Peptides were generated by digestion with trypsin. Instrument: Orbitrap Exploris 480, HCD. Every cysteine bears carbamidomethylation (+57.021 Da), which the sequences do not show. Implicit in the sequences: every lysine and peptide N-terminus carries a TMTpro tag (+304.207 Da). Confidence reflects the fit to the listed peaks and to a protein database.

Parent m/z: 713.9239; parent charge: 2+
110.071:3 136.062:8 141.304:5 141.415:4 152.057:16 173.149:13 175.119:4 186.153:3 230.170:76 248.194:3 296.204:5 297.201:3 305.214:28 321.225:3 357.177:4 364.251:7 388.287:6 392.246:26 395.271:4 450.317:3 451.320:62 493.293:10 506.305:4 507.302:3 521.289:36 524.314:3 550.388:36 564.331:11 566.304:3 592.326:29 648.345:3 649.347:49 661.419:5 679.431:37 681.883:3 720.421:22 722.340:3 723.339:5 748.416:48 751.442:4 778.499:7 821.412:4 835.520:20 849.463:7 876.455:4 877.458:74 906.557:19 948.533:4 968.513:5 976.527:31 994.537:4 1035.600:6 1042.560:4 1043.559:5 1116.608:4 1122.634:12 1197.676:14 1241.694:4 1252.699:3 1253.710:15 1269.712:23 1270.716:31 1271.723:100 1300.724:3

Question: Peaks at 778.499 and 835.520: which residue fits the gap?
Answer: The step is 57.021; glycine (G) has residue mass 57.021 and matches it.

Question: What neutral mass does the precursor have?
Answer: It is 1425.833 Da, since (m/z − 1.00728) × 2 gives that value.

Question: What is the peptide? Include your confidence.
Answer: SEAGVEVK
Est. probability: 99%
Runners-up: -

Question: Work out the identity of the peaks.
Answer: 305.214 cleaved tag; 357.177 int(EAGV); 364.251 a(1); 392.246 b(1); 451.320 y(1); 493.293 a(2); 521.289 b(2); 550.388 y(2); 564.331 a(3); 592.326 b(3); 649.347 b(4); 661.419 y(3)-H2O; 679.431 y(3); 720.421 a(5); 748.416 b(5); 778.499 y(4); 835.520 y(5); 849.463 a(6); 877.458 b(6); 906.557 y(6); 948.533 a(7); 976.527 b(7); 1035.600 y(7)

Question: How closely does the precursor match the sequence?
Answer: Calculation gives m/z 713.9235, hence an error of +0.6 ppm.